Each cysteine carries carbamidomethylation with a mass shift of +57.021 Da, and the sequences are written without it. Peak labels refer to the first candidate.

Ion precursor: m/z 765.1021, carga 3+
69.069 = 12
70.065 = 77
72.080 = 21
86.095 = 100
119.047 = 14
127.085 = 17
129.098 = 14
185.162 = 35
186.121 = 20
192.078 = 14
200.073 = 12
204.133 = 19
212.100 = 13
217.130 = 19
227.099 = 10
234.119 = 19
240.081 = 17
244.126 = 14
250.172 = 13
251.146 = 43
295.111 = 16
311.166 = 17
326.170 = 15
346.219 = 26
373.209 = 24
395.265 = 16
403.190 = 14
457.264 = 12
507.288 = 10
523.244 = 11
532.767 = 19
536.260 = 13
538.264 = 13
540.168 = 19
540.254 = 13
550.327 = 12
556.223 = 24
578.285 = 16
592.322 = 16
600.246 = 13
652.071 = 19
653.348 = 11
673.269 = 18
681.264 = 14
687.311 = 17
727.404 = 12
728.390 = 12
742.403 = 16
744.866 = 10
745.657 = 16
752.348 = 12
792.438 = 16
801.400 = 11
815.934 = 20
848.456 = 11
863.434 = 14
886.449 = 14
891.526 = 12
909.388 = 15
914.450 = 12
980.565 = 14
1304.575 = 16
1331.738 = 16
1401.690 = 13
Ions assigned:
- y2 +GK, 204.13
- y16^2, 815.93
- y21^3, 727.40
- b2 +IH, 251.15
- b16^2, 848.46
- y2-H2O, 186.12
- y13-NH3, 1331.74
- b3-H2O, 346.22
- b4-H2O^2, 217.13
- PVVV internal, 395.27
- immonium P, 70.07
- immonium V, 72.08
- immonium L/I, 86.10
Best candidate: IHLSLVANPSHLEAVNPVVVGK, probability 0.60
Measured neutral mass: 2292.284 Da

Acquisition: Conditions of this sample: organism: Sesbania bispinosa; material: seed; extract: Tris-HCl buffer extract, ammonium sulfate precipitated, SDS-PAGE in-gel tryptic digest. The digest was prepared with trypsin. Instrument: 6540 Q-TOF LC/MS.